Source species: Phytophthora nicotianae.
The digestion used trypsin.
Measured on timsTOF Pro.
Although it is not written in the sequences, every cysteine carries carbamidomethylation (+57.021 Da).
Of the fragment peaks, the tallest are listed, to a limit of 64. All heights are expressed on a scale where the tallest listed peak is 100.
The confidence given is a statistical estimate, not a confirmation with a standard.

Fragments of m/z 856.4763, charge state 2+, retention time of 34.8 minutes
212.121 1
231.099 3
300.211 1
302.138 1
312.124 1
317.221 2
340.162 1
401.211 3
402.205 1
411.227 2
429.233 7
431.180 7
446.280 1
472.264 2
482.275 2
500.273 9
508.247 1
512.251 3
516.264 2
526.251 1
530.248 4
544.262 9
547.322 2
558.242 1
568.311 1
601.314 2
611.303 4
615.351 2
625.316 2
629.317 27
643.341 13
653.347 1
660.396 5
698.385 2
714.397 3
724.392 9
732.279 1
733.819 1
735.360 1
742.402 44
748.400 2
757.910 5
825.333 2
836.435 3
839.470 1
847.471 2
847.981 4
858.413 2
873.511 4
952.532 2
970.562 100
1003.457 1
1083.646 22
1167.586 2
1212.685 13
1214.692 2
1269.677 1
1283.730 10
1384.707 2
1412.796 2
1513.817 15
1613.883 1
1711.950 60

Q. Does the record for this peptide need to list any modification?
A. Nope.

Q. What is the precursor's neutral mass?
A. 1710.938 Da = 2 × (m/z − 1.00728).

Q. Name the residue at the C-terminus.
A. Residue: lysine (K).

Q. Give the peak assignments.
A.
231.099 internal-TE
302.138 internal-TEA
317.221 y(3)
411.227 b(4)-18
429.233 b(4)
431.180 internal-TEAE
500.273 b(5)
611.303 b(6)-18
629.317 b(6)
660.396 y(6)
724.392 b(7)-18
742.402 b(7)
748.400 y(14)-18^2+
847.471 p-18^2+
873.511 y(8)
970.562 y(9)
1083.646 y(10)
1212.685 y(11)
1283.730 y(12)
1513.817 y(14)
1711.950 p

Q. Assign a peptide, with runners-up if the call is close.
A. VVTEAELPNVLTEGLK (confidence 99%)

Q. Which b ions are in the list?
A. b4, b5, b6 and b7.

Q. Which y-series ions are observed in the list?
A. y3, y6, y8, y9, y10, y11, y12 and y14.